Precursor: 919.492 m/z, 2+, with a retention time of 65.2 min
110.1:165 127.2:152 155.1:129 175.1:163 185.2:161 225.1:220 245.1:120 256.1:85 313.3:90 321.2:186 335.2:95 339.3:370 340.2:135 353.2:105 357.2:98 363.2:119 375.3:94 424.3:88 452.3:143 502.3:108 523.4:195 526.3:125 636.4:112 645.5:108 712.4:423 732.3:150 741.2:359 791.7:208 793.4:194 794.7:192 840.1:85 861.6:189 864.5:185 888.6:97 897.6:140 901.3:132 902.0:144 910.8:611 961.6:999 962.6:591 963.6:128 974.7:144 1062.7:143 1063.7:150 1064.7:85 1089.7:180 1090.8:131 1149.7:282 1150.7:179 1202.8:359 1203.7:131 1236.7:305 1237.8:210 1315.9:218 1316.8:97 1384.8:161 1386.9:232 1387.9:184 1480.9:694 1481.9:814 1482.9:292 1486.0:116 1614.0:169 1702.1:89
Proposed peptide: HSQVALLDISETQLQR (very strong, 99%)
Mods: none
Calculated mass: 1836.9694 Da
Bond coverage: 11 of 15
Organism: Toxoplasma gondii
Peak assignments:
110.1 165 ?
127.2 152 ?
155.1 129 ?
175.1 163 y(1)
185.2 161 ?
225.1 220 b(2)
245.1 120 ?
256.1 85 ?
313.3 90 ?
321.2 186 ?
335.2 95 b(3)-H2O
339.3 370 ?
340.2 135 ?
353.2 105 b(3)
357.2 98 ?
363.2 119 ?
375.3 94 ?
424.3 88 a(4)
452.3 143 b(4)
502.3 108 ?
523.4 195 b(5)
526.3 125 ?
636.4 112 b(6)
645.5 108 y(5)
712.4 423 ?
732.3 150 ?
741.2 359 ?
791.7 208 ?
793.4 194 ?
794.7 192 ?
840.1 85 ?
861.6 189 y(7)
864.5 185 b(8)
888.6 97 ?
897.6 140 ?
901.3 132 ?
902.0 144 ?
910.8 611 prec-H2O²⁺
961.6 999 ?
962.6 591 ?
963.6 128 ?
974.7 144 y(8)
1062.7 143 ?
1063.7 150 ?
1064.7 85 b(10)
1089.7 180 y(9)
1090.8 131 y(9) 13C
1149.7 282 ?
1150.7 179 ?
1202.8 359 y(10)
1203.7 131 y(10) 13C
1236.7 305 ?
1237.8 210 ?
1315.9 218 y(11)
1316.8 97 y(11) 13C
1384.8 161 ?
1386.9 232 y(12)
1387.9 184 y(12) 13C
1480.9 694 ?
1481.9 814 ?
1482.9 292 ?
1486.0 116 y(13)
1614.0 169 y(14)
1702.1 89 ?

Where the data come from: Origin (species): Toxoplasma gondii. The protease used was trypsin. The mass spectrometer was Orbitrap Eclipse. The fragment scans are low resolution (about ±0.5 m/z).